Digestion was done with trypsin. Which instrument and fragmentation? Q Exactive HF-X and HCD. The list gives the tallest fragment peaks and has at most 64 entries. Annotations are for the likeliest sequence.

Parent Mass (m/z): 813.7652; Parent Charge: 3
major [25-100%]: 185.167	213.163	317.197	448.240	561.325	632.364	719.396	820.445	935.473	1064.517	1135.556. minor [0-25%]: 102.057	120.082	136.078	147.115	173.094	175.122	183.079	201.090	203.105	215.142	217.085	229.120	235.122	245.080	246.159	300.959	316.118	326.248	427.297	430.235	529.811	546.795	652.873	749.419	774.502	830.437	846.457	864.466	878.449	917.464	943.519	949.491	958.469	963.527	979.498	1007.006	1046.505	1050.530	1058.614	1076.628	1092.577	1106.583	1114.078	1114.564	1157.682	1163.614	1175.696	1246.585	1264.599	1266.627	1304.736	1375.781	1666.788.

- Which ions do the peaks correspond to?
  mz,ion
175.12,y1
246.16,y2
317.20,y3
448.24,y4
561.33,y5
632.36,y6
719.40,y7
820.45,y8
935.47,y9
1064.52,y10
1135.56,y11
1264.60,y12
958.47,y19++
1007.01,y20++
1114.08,y22++
213.16,b2
326.25,b3
427.30,b4
774.50,b7
1076.63,b11
1175.70,b12
1304.74,b13
652.87,b13++
1375.78,b14
917.46,y9-H2O
1046.51,y10-H2O
1246.59,y12-H2O
1058.61,b11-H2O
529.81,b11-H2O++
1157.68,b12-H2O
185.17,a2
173.09,int EA-CO
183.08,int EA-H2O
201.09,int EA
215.14,int IT
217.09,int DT
229.12,int VE
235.12,int PH
245.08,int ED
316.12,int AED
102.06,imm(E)

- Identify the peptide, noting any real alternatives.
  VIITPHIGGSTVEAEDTSALMAAR 0.99

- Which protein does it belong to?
  D-3-phosphoglycerate dehydrogenase (KII88_03670, A0AB35FYQ2, Leuconostoc gelidum), residues 264 to 287 (not unique: other genes encoding it, 2).

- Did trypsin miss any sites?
  Zero.

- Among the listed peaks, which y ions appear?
  y1, y2, y3, y4, y5, y6, y7, y8, y9, y10, y11, y12, y19, y20 and y22.